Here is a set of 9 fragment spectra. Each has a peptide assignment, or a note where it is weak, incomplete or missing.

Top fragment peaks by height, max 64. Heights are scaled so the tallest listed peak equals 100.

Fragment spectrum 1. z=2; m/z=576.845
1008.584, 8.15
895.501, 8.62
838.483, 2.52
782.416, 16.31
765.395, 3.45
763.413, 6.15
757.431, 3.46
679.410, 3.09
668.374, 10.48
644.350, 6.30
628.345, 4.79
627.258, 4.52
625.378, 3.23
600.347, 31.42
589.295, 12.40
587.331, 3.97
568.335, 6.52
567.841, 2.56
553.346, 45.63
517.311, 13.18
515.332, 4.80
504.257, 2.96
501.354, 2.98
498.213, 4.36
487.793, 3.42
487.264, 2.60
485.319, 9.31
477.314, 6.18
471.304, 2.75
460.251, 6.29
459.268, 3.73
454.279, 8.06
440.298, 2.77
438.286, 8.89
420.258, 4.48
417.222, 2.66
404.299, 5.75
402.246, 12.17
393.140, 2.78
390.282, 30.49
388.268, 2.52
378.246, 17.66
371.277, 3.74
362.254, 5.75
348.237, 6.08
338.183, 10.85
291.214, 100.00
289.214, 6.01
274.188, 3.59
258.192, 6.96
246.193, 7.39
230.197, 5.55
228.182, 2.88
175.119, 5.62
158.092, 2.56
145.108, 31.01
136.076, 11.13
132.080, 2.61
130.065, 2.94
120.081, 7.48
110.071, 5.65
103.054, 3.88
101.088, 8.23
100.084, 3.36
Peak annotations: 291.214 is y1 | 390.282 is y2 | 553.346 is y3 | 668.374 is y4 | 782.416 is y5 | 895.501 is y6 | 258.192 is b1 | 371.277 is b2 | 485.319 is b3 | 600.347 is b4 | 763.413 is b5 | 274.188 is y1-NH3 | 765.395 is y5-NH3 | 230.197 is a1 | 567.841 is parent-H2O++ | 568.335 is parent-NH3++ | 393.140 is internal NDY | 136.076 is imm(Y) | 145.108 is intact tag
Putative peptide: (itraq4)-LINDYVK(itraq4), 0.99
Molecular formula: C48[13C]6H89N11[15N]2O14; Protein's organism: Homo sapiens

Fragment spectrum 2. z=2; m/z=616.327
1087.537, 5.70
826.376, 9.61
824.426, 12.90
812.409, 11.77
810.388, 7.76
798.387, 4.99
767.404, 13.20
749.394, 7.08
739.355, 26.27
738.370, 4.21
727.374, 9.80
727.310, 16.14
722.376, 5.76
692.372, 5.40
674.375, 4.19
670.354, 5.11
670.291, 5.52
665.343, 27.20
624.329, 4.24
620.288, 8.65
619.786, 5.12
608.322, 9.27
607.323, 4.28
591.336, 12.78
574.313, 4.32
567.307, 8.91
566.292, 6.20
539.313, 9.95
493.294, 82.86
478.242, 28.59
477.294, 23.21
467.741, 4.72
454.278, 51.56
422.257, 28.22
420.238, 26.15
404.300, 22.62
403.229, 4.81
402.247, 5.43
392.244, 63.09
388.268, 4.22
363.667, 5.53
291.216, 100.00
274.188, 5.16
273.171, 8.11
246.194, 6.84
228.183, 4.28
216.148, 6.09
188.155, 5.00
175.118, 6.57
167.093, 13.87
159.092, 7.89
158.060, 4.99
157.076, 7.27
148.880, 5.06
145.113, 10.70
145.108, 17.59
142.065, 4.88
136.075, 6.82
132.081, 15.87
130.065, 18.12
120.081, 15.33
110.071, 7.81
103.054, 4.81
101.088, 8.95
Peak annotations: 291.216 is y1 | 422.257 is y2 | 493.294 is y3 | 608.322 is y4 | 665.343 is y5 | 812.409 is y6 | 216.148 is b1 | 273.171 is b2 | 420.238 is b3 | 567.307 is b4 | 624.329 is b5 | 739.355 is b6 | 810.388 is b7 | 274.188 is y1-NH3 | 188.155 is a1 | 392.244 is a3 | 539.313 is a4 | 607.323 is parent-H2O++ | 120.081 is imm(F)
Putative peptide: (itraq4)-AGFFGDAMK(itraq4), 0.99
Molecular formula: C51[13C]6H86N12[15N]2O14S; Protein's organism: Homo sapiens

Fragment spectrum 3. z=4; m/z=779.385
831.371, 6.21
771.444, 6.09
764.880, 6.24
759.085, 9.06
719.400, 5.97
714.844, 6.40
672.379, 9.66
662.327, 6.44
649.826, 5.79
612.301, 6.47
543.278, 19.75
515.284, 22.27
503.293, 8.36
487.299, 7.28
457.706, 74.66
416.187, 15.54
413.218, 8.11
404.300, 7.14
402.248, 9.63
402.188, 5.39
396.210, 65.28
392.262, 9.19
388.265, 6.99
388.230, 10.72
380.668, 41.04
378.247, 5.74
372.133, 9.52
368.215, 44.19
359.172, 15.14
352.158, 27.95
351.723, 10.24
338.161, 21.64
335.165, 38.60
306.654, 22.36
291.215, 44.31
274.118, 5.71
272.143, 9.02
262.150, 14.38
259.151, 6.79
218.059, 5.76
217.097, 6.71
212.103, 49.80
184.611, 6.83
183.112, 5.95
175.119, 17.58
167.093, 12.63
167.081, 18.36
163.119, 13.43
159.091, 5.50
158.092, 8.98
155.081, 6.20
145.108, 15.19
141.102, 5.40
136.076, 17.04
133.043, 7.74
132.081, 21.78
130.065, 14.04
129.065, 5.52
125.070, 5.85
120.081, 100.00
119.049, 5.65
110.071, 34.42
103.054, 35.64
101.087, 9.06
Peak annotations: 175.119 is y1 | 388.230 is y3 | 487.299 is y4 | 672.379 is y6 | 771.444 is y7 | 714.844 is y13++ | 259.151 is b2 | 396.210 is b3 | 543.278 is b4 | 272.143 is b4++ | 352.158 is b5++ | 380.668 is b6++ | 831.371 is b7 | 416.187 is b7++ | 158.092 is y1-NH3 | 457.706 is b8-H2O++ | 368.215 is a3 | 515.284 is a4 | 129.065 is internal GA | 212.103 is internal PN | 218.059 is internal C(cam)G | 359.172 is internal PNF | 110.071 is imm(H) | 120.081 is imm(F) | 133.043 is imm(C(cam)) | 145.108 is intact tag
Putative peptide: (itraq4)-GGHFC(cam)GATLIAPNFVMSAAHC(cam)VANVNVR, 0.90
Molecular formula: C132[13C]3H212N41[15N]O37S3; Protein's organism: Homo sapiens

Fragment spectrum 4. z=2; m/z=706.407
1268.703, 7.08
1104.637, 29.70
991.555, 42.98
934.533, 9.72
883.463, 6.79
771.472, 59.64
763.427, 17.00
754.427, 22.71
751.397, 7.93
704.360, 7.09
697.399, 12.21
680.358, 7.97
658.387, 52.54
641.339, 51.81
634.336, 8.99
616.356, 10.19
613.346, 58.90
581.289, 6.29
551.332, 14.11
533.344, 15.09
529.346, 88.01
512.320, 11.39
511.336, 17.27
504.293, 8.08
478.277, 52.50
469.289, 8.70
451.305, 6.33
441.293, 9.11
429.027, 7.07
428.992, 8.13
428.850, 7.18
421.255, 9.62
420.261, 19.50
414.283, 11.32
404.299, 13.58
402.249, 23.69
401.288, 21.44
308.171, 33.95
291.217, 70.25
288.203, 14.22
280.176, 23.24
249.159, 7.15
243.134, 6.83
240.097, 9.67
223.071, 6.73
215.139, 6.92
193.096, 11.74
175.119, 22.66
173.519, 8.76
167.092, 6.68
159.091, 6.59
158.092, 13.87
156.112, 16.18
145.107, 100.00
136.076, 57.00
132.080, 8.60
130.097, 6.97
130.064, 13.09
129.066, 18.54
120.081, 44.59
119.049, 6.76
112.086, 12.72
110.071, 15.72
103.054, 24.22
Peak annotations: 175.119 is y1 | 288.203 is y2 | 401.288 is y3 | 529.346 is y4 | 658.387 is y5 | 771.472 is y6 | 934.533 is y7 | 991.555 is y8 | 1104.637 is y9 | 308.171 is b1 | 421.255 is b2 | 478.277 is b3 | 641.339 is b4 | 754.427 is b5 | 883.463 is b6 | 158.092 is y1-NH3 | 511.336 is y4-H2O | 512.320 is y4-NH3 | 280.176 is a1 | 613.346 is a4 | 697.399 is parent-H2O++ | 215.139 is internal LE-CO | 243.134 is internal LE | 112.086 is imm(R-NH3) | 136.076 is imm(Y)
Putative peptide: (itraq4)-YLGYLEQLLR, 0.99
Molecular formula: C64[13C]3H106N15[15N]O17; Protein's organism: Bos taurus

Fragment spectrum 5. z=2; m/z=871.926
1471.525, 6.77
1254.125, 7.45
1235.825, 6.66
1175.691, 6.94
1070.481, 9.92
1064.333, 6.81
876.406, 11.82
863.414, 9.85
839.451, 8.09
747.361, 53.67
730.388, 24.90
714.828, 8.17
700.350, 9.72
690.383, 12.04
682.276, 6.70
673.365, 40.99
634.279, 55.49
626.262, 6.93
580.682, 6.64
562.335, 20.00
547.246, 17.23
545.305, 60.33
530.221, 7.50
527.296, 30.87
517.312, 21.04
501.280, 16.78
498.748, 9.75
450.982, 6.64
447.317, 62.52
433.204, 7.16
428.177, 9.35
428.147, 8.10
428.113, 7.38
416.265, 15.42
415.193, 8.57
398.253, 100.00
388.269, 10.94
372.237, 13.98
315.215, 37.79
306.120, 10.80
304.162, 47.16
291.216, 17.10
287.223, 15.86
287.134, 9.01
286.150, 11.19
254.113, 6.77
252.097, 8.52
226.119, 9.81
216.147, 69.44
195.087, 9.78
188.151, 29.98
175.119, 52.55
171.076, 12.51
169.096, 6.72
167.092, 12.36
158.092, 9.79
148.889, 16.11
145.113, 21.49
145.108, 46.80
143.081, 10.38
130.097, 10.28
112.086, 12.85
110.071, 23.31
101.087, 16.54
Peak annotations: 175.119 is y1 | 304.162 is y2 | 433.204 is y3 | 547.246 is y4 | 634.279 is y5 | 747.361 is y6 | 876.406 is y7 | 1070.481 is y9 | 714.828 is y12++ | 216.147 is b1 | 315.215 is b2 | 416.265 is b3 | 545.305 is b4 | 673.365 is b5 | 730.388 is b6 | 498.748 is b8++ | 158.092 is y1-NH3 | 286.150 is y2-H2O | 287.134 is y2-NH3 | 415.193 is y3-H2O | 530.221 is y4-NH3 | 398.253 is b3-H2O | 527.296 is b4-H2O | 188.151 is a1 | 287.223 is a2 | 388.269 is a3 | 517.312 is a4 | 863.414 is parent-NH3++ | 167.092 is internal GH-CO | 195.087 is internal GH | 110.071 is imm(H) | 112.086 is imm(R-NH3) | 145.108 is intact tag
Putative peptide: (itraq4)-AVTEQGHELSNEER, 0.99
Molecular formula: C68[13C]3H115N22[15N]O28; Protein's organism: Homo sapiens

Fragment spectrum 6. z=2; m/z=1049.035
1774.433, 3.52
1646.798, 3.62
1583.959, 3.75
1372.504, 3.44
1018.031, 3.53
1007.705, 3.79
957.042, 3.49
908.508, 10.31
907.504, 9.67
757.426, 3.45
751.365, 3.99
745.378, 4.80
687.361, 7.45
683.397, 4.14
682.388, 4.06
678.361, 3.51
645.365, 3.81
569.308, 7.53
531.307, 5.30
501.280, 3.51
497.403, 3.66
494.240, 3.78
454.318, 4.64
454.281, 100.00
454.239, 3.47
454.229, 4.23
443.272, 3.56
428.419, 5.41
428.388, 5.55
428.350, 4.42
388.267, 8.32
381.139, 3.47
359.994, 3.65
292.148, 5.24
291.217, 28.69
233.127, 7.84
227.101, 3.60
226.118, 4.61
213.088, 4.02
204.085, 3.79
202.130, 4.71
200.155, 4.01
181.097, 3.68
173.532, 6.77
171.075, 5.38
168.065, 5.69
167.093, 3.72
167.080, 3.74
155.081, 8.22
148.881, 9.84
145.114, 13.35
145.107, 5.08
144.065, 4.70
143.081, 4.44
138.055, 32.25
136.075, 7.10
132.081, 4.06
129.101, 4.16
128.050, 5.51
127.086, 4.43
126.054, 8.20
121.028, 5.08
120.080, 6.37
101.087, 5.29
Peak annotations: 291.217 is y1 | 454.281 is y2 | 569.308 is y3 | 682.388 is y4 | 907.504 is y7 | 292.148 is b1 | 751.365 is b5 | 687.361 is b5-CH4SO | 226.118 is internal PGA | 454.229 is internal PGALD | 136.075 is imm(Y) | 908.508 is y7 isotope
Putative peptide: (itraq4)-M(ox)APYQGPDAVPGALDYK(itraq4), 0.90
Molecular formula: C89[13C]6H145N21[15N]2O28S; Protein's organism: Homo sapiens

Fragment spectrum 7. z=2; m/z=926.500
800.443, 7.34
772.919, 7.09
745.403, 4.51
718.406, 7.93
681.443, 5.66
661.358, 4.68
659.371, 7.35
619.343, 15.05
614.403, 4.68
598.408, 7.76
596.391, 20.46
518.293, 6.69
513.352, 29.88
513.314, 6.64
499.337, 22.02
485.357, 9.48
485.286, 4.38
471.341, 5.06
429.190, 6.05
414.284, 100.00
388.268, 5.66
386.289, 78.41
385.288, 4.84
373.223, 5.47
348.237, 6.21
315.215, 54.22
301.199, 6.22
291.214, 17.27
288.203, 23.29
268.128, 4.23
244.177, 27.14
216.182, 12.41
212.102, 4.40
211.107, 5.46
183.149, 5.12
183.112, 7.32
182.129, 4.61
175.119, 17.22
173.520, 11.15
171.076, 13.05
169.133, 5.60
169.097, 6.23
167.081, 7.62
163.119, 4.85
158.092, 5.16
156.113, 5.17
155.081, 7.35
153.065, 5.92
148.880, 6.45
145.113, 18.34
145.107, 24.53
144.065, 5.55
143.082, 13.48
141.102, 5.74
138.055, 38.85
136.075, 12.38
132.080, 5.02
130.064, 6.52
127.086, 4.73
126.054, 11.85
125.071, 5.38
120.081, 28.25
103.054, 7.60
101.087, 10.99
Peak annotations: 175.119 is y1 | 288.203 is y2 | 518.293 is y4 | 619.343 is y5 | 718.406 is y6 | 244.177 is b1 | 315.215 is b2 | 414.284 is b3 | 513.352 is b4 | 614.403 is b5 | 158.092 is y1-NH3 | 596.391 is b5-H2O | 216.182 is a1 | 386.289 is a3 | 485.357 is a4 | 136.075 is imm(Y)
Putative peptide: (itraq4)-VAVVTYNNEVTTEIR, 0.99
Molecular formula: C78[13C]3H134N21[15N]O27; Protein's organism: Homo sapiens

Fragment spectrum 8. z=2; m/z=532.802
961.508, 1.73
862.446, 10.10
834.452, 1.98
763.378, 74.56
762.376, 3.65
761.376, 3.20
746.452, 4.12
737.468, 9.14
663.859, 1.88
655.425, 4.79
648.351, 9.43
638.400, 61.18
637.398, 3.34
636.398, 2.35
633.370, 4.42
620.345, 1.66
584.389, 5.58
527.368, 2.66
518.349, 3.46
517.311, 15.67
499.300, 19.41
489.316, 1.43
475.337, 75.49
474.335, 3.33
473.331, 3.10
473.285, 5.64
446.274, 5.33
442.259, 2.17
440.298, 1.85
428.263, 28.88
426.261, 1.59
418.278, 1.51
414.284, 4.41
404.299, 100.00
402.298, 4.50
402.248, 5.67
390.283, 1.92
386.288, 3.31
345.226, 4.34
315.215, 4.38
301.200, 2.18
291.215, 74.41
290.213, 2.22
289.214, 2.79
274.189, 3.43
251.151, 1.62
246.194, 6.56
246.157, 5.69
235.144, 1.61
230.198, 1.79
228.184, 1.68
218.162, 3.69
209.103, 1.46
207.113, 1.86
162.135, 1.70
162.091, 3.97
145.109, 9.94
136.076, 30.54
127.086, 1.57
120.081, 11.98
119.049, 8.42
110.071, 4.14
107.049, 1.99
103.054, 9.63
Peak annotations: no ion series assigned
Putative peptide: not identified

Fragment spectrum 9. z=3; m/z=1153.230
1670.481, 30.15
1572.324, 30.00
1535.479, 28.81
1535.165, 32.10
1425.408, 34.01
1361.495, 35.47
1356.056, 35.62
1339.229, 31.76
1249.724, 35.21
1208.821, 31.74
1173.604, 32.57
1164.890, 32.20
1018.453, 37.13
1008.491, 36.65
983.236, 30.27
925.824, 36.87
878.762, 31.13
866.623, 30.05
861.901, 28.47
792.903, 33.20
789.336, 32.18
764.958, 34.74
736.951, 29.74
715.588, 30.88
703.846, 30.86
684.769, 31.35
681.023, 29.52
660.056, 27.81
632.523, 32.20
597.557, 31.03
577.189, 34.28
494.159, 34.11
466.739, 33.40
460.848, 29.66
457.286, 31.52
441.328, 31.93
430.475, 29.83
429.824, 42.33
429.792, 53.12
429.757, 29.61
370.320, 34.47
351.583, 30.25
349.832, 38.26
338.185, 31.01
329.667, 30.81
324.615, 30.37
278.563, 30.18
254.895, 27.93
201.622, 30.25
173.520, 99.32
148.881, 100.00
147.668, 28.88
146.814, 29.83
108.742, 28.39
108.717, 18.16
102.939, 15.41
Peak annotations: no ion series assigned
Putative peptide: no confident match

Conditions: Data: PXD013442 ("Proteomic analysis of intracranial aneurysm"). Origin (species): Homo sapiens. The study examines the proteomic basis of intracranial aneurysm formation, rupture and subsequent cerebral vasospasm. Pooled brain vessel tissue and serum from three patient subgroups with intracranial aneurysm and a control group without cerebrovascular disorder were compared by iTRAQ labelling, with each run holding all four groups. Sample conditions: material: brain vessel tissue; groups in itraq mix: control and three intracranial aneurysm subgroups (pooled). Peptides were generated by digestion with trypsin. The mass spectrometer used was LTQ Orbitrap, with HCD as the fragmentation method.